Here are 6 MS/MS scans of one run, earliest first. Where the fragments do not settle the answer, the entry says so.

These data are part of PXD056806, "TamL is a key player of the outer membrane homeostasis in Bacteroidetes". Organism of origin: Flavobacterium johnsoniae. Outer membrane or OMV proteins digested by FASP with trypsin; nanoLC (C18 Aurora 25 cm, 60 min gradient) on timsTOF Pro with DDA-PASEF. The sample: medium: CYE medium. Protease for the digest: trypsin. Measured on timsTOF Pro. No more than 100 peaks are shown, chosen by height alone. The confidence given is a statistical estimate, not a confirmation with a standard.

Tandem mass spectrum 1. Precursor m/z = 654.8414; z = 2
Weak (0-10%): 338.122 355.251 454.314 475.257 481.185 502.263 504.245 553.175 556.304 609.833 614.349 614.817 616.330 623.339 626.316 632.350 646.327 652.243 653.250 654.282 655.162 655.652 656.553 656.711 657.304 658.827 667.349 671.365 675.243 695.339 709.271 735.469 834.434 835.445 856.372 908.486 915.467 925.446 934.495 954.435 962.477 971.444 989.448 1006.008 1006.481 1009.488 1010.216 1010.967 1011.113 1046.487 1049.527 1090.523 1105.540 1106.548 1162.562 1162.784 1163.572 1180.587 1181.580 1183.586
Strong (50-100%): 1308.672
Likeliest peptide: RVVVC(cam)GYGDVGK
Estimated confidence: 90%
Modifications: carbamidomethylation on C5
Error: +2.0 ppm
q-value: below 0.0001
Protein: Adenosylhomocysteinase (ahcY, A5FJK3)
Matched peaks: 475.26 (y5), 695.34 (y7), 954.44 (y9), 355.25 (b3), 454.31 (b4), 614.35 (b5), 671.37 (b6), 834.43 (b7), 1006.48 (b9), 1105.54 (b10), 1162.56 (b11), 989.45 (b9-NH3), 646.33 (precursor-NH3^2+), 1308.67 (precursor), 1106.55 (b10 iso1), 1163.57 (b11 iso1)

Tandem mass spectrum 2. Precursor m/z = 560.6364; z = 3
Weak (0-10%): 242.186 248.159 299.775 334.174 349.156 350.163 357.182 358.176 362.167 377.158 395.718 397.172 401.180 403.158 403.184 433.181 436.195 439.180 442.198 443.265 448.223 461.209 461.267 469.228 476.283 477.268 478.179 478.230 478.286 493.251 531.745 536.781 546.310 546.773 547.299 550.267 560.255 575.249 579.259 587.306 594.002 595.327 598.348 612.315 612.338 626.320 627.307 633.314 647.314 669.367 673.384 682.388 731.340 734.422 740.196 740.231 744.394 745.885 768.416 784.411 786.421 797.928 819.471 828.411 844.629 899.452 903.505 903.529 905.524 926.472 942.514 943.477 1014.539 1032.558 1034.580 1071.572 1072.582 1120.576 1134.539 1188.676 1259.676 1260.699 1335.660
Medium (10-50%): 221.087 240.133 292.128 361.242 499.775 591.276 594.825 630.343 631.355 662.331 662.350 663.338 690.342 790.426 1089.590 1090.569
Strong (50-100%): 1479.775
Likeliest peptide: SLGYAVGEIKGEDLTK
Estimated confidence: 50%
Close rivals: SLGYAVGELKGEDLTK (50%)
Matched peaks (best match): 248.16 (y2), 361.24 (y3), 662.33 (y6), 790.43 (y7), 395.72 (y7^2+), 903.51 (y8), 1032.56 (y9), 594.83 (y11^2+), 1259.68 (y12), 630.34 (y12^2+), 1479.78 (y14), 587.31 (y5-H2O), 1014.54 (y9-H2O), 1071.57 (y10-H2O), 536.78 (y10-NH3^2+), 240.13 (b3-H2O), 292.13 (int GYA), 334.17 (int LGY), 595.33 (y11^2+ iso1), 663.34 (y6 iso1)

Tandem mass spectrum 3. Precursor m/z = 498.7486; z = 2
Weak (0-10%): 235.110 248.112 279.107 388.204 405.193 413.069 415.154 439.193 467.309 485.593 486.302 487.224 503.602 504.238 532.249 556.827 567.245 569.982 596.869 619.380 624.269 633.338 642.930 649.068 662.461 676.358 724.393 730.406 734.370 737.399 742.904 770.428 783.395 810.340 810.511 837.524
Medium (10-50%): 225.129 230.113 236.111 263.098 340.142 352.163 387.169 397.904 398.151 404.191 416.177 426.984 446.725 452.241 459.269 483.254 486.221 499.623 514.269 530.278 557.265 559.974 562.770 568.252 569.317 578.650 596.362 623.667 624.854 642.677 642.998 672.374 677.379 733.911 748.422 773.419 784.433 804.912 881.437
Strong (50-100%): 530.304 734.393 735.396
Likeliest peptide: DFGFANAVR
Estimated confidence: 99%
Modifications: none
Error: +0.2 ppm
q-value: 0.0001
Protein: TonB-dependent Receptor Plug Domain (SAMN05444388_101216, A0A1M5G1Z3)
Matched peaks: 459.27 (y4), 530.30 (y5), 677.38 (y6), 734.39 (y7), 263.10 (b2), 235.11 (a2), 352.16 (int FGF), 404.19 (int FANA), 405.19 (int FANA iso1), 735.40 (y7 iso1)

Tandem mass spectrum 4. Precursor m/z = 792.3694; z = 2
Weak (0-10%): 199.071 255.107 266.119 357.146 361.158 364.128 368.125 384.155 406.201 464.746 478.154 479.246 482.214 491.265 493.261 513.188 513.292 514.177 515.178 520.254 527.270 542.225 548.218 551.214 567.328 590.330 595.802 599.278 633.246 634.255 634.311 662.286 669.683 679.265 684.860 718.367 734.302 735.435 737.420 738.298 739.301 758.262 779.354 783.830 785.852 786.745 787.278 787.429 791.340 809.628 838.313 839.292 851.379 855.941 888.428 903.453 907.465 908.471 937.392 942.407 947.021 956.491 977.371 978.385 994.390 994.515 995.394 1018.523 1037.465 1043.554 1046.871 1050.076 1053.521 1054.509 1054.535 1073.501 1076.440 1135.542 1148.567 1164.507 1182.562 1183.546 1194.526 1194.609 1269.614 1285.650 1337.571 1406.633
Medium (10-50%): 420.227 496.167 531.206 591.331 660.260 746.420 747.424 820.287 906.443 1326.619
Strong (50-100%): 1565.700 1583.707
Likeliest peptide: QEGSEFC(cam)GVVAWSK
Estimated confidence: 90%
Modifications: carbamidomethylation on C7
Error: +9.9 ppm
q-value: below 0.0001
Protein: Uncharacterized protein (SAMN05444388_104378, A0A1M5N236)
Matched peaks: 420.23 (y3), 491.27 (y4), 590.33 (y5), 746.42 (y7), 906.44 (y8), 1053.52 (y9), 527.27 (y9^2+), 1182.56 (y10), 1269.61 (y11), 1326.62 (y12), 531.21 (b5), 838.31 (b7), 994.39 (b9), 1164.51 (b11), 888.43 (y8-H2O), 384.16 (b4-H2O), 513.19 (b5-H2O), 514.18 (b5-NH3), 660.26 (b6-H2O), 820.29 (b7-H2O), 977.37 (b9-NH3), 1076.44 (b10-NH3), 515.18 (b5-NH3 iso1), 747.42 (y7 iso1)

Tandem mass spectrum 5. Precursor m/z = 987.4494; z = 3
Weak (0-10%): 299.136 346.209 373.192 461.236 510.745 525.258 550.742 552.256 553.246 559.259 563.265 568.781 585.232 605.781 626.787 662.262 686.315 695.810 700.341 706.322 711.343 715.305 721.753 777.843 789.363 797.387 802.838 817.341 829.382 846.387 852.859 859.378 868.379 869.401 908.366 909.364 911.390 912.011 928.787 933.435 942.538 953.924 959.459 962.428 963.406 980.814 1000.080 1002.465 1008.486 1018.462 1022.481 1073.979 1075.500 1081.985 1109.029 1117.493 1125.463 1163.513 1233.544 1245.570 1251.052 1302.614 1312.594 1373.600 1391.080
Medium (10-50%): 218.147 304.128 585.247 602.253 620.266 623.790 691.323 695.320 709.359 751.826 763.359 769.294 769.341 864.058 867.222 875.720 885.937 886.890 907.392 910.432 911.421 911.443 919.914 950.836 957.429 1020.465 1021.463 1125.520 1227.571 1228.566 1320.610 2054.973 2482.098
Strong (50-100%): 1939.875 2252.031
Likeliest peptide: SSFPSNGTELPQYYYTSQNSTFDQAK
Estimated confidence: 90%
Modifications: none
Error: +3.9 ppm
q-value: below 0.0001
Protein: DUF4270 domain-containing protein (SAMN05444388_10815, A0A1M5R535)
Matched peaks: 218.15 (y2), 346.21 (y3), 461.24 (y4), 709.36 (y6), 910.43 (y8), 1125.52 (y10), 563.27 (y10^2+), 695.32 (y12^2+), 620.27 (b6), 907.39 (b9), 1020.47 (b10), 1245.57 (b12), 1021.46 (y9-NH3), 510.75 (y9-H2O^2+), 686.32 (y12-H2O^2+), 962.43 (y16-NH3^2+), 1018.46 (y17-H2O^2+), 304.13 (b3-H2O), 602.25 (b6-H2O), 1002.47 (b10-H2O), 1227.57 (b12-H2O), 1228.57 (b12-NH3), 2482.10 (b22-H2O), 299.14 (int PSN), 715.31 (int PQYYY), 911.44 (y8 iso1)

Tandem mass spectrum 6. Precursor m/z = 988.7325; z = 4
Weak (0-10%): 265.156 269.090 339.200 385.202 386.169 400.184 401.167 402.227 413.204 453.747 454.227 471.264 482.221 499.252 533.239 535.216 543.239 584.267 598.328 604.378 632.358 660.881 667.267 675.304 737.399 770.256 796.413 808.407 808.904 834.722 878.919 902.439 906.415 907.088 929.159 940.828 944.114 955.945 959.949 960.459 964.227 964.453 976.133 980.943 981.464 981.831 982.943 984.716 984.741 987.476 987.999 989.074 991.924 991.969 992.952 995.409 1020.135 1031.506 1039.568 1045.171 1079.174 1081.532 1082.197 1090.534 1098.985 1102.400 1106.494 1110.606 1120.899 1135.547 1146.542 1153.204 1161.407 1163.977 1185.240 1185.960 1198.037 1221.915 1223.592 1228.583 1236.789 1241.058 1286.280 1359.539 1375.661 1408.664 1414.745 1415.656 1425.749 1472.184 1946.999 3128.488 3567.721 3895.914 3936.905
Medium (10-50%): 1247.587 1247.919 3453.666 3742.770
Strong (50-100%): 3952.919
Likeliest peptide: VLGDNPDLSVLIEGHTDDDPYAGSGPIANNWDLSTKR
Estimated confidence: 90%
Modifications: none
Error: +2.2 ppm
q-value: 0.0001
Matched peaks: 604.38 (y5), 1414.75 (y12), 808.41 (y15^2+), 1947.00 (y18), 1031.51 (y19^2+), 1146.54 (y21^2+), 981.46 (y27^3+), 3128.49 (y29), 3453.67 (y32), 3567.72 (y33), 385.20 (b4), 499.25 (b5), 1241.06 (b24^2+), 482.22 (b5-NH3), 339.20 (int GPIA), 400.18 (int LGDN), 413.20 (int PDLS), 533.24 (int PYAGSG)